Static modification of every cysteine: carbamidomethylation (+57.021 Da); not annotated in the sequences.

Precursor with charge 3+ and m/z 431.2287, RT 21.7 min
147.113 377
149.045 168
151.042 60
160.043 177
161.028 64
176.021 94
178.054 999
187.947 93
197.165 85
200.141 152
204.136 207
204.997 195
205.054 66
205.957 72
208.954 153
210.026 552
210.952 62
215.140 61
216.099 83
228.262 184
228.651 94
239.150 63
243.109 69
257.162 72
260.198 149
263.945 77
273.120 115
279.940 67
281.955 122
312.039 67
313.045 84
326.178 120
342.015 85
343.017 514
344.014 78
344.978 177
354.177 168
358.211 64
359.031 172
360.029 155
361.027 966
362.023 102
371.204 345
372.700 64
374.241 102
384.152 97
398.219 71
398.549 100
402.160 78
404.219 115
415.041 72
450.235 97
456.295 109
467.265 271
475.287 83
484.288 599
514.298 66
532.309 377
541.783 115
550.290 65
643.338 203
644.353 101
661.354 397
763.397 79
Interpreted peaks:
b4	484.288
y6	661.354
y1	147.113
y5	532.309
b3	371.204
b4-NH3	467.265
y6-H2O	643.338
b3-NH3	354.177
y2	260.198
GTN internal	273.120
a4	456.295
y3	374.241
y4	475.287
EGTN internal	402.160
b2	257.162
y5-H2O	514.298
b2-H2O	239.150
Best candidate: KQNLM[Oxidation]EGTNIK, almost certain, 99%
Calculated monoisotopic mass: 1290.6602 Da
Mass error: +3.2 ppm
Explained intensity: 32%
Stretches of unproven order: K1-Q2

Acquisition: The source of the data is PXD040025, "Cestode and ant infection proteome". The sample was taken from Temnothorax nylanderi. Haemolymph in ammonium bicarbonate, reduced (DTT), alkylated (iodoacetamide), LysC/trypsin digested, C18 StageTip; nanoLC 50 cm C18, 90 min gradient, Orbitrap Exploris 480 Top20 DDA with HCD. The proteins had been digested by trypsin. Ion dissociation was performed by HCD.